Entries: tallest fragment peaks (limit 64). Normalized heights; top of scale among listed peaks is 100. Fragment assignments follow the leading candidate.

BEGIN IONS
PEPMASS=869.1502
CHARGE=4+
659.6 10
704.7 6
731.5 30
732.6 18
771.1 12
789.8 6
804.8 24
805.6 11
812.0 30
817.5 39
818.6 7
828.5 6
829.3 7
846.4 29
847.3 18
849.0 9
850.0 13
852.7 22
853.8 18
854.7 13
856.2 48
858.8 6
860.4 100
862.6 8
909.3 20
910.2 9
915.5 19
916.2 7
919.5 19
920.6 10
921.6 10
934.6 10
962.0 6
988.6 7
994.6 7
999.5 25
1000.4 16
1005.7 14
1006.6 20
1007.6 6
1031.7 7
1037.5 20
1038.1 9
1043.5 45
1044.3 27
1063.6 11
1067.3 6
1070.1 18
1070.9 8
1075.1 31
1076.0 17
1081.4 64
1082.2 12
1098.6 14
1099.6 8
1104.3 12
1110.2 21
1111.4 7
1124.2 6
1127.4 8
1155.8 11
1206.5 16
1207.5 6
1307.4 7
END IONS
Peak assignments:
* 731.5 = y7
* 862.6 = y8
* 919.5 = y9
* 1006.6 = y10
* 1063.6 = y11
* 1070.1 = b18++
* 1098.6 = b19++
* 1155.8 = b21++
* 1043.5 = b30+++
* 988.6 = y10-H2O
* 732.6 = y7 iso1
* 920.6 = y9 iso1
* 1007.6 = y10 iso1
Call: KESESC(cam)DC(cam)LQGFQMTHSLGGGTGSGMGTLLISK - 0.90
PTMs: carbamidomethylation on C6 and carbamidomethylation on C8 | Monoisotopic mass: 3472.5731 Da | Intensity explained: 20% | Cleavages seen: 9 of 32 | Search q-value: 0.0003 | Protein match: Tubulin beta chain (CGI_10010163, K1PN21) | Organism: Magallana gigas | Precursor neutral mass: 3472.572 Da | Residues whose order the peaks leave open: K1-L18, G27-L30, I31-K33

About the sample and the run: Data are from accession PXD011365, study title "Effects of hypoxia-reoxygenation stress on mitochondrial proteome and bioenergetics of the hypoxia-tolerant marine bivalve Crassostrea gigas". Sample origin: Magallana gigas. Experimental condition: material: gill mitochondria; extract: phosphoprotein-enriched mitochondrial proteins. Proteins were subjected to digestion with trypsin. Fragments were measured at unit resolution, so match them within 0.5 m/z.